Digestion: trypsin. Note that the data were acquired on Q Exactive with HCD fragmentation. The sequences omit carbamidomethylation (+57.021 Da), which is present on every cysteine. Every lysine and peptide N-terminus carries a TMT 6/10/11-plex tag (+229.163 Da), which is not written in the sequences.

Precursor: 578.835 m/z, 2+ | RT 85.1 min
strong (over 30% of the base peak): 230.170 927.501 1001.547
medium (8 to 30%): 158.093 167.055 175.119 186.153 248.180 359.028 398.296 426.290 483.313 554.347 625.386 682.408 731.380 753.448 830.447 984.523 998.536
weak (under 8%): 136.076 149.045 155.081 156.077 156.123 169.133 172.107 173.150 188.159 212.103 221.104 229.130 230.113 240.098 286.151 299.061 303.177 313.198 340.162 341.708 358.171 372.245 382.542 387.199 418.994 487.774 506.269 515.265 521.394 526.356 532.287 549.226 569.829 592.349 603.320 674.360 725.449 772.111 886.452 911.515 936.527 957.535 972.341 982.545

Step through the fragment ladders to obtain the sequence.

The uncharged mass of the precursor at m/z 578.835 (2+) is 1155.655 Da.

From a start of water plus a proton (19.018), the y ions read from the C-terminal end:
y1 175.119: +156.101 = R
y? 303.177: +128.058 = maybe Q, or A + G; order not shown
y? 532.287: +229.110 = maybe Q + T; order not shown
y? 603.320: +71.033 = A
y? 674.360: +71.040 = A
y? 731.380: +57.020 = G
y? 830.447: +99.067 = V
Spacing between the final y ion and MH+: 326.22 = P with the terminal +229.16

For the b series, read from the N-terminus and start from a proton (1.007):
b2 426.290: +425.283 = maybe P + V, after taking off the terminal +229.16; order not shown
b3 483.313: +57.023 = G
b4 554.347: +71.034 = A
b5 625.386: +71.039 = A
b6 682.408: +57.022 = G
b7 753.448: +71.040 = A
b9 911.515: +158.067 = maybe A + S, or G + T; order not shown
b10 982.545: +71.030 = A
Spacing between the final b ion and MH+ minus water: 156.11 = R

Between the cleavages of b 753.448 and y 303.177, by the precursor mass: 101.05 = T
Between the cleavages of b 911.515 and y 303.177, by the precursor mass: 57.02 = G

The matching peptide is PVGAAGATGAR; 1155.656 Da is its calculated mass.

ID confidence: 99%
Annotated peaks:
175.119 y1
303.177 y3
532.287 y6
603.320 y7
674.360 y8
731.380 y9
830.447 y10
426.290 b2
483.313 b3
554.347 b4
625.386 b5
682.408 b6
753.448 b7
911.515 b9
982.545 b10
158.093 y1-NH3
229.130 y2-NH3
286.151 y3-NH3
387.199 y4-NH3
398.296 a2
526.356 a4
725.449 a7
569.829 prec-H2O 2+
212.103 internal-GAT-H2O
230.113 internal-GAT
230.170 whole tag